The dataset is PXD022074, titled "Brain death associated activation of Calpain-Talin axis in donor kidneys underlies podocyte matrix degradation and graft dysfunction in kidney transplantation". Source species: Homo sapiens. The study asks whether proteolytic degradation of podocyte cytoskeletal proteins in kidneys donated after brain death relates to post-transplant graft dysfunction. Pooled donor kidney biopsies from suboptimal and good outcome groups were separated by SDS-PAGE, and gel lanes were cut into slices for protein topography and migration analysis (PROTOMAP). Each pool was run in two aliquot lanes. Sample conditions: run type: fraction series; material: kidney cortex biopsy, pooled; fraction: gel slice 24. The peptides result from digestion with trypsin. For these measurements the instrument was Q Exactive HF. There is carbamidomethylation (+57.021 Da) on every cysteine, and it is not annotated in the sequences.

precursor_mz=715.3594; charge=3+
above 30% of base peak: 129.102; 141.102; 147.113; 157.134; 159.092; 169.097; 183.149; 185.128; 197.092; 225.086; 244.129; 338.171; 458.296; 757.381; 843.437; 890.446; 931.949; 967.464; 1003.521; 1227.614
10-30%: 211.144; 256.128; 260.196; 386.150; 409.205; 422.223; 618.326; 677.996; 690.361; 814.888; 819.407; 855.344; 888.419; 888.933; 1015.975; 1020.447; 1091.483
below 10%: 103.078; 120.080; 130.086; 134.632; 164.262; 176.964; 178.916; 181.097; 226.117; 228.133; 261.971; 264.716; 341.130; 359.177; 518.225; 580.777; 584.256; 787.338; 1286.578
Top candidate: LPASFDAREQWPQCPTIK (secure, 99%)
Mods: only the fixed ones | Precursor error: +2.0 ppm | Protein: Cathepsin B (CTSB, P07858) | Location: 80-97 | Observed mass: 2143.056 Da | Residues the ladder does not order: A7-W11, P12-Q13, P15-T16
Assigned peaks:
m/z 120.080: F immonium
m/z 129.102: y1-H2O
m/z 130.086: y1-NH3
m/z 147.113: y1
m/z 159.092: W immonium
m/z 183.149: a2
m/z 211.144: b2
m/z 256.128: internal PAS
m/z 260.196: y2
m/z 386.150: internal PQC
m/z 422.223: y7 2+
m/z 458.296: y4
m/z 518.225: internal PASFD
m/z 618.326: y5
m/z 757.381: y12 2+
m/z 814.888: y13 2+
m/z 843.437: y7
m/z 888.419: y14 2+
m/z 931.949: y15 2+
m/z 967.464: y16 2+
m/z 1015.975: y17 2+